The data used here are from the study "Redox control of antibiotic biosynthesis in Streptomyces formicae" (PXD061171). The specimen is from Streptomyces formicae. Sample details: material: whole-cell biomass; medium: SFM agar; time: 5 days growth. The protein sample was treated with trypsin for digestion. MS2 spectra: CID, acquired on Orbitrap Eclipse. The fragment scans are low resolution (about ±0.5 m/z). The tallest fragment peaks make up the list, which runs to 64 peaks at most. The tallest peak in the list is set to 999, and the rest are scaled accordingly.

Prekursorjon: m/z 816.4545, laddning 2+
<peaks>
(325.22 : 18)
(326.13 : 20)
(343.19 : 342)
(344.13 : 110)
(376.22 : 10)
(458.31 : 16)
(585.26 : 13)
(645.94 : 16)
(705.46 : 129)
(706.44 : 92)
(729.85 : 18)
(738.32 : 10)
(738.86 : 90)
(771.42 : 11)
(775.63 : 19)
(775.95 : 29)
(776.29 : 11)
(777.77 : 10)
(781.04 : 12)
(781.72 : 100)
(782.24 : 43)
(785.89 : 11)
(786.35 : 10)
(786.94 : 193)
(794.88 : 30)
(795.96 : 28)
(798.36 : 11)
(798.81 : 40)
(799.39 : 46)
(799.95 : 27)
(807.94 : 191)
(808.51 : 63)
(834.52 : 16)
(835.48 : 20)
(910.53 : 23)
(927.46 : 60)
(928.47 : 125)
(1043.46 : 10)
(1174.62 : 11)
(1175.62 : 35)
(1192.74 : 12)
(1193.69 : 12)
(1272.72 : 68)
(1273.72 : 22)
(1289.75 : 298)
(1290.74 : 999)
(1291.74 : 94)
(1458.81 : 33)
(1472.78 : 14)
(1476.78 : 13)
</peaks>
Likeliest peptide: (+304.21)-ATLDEALRDPAR
Match probability: 0.99
Other candidates: nothing close
Modifications: a TMTpro tag on the N-terminus | Monoisotopic mass: 1630.8963 Da | Precursor mass error: -1.1 ppm | Share of listed intensity explained: 26% | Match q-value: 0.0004 | From protein: UTP--glucose-1-phosphate uridylyltransferase (KY5_0696c, A0A291Q2M0) | Location: 270-281 | Species: Streptomyces formicae | Precursor neutral mass: 1630.894 Da | Residues the ladder does not order: A1-D4, E5-R8, P10-R12
Matched peaks:
y3 343.19
y4 458.31
b4 705.46
y8-NH3 910.53
y8 927.46
b9-NH3 1272.72
b9-NH3 13C 1273.72
b9 1289.75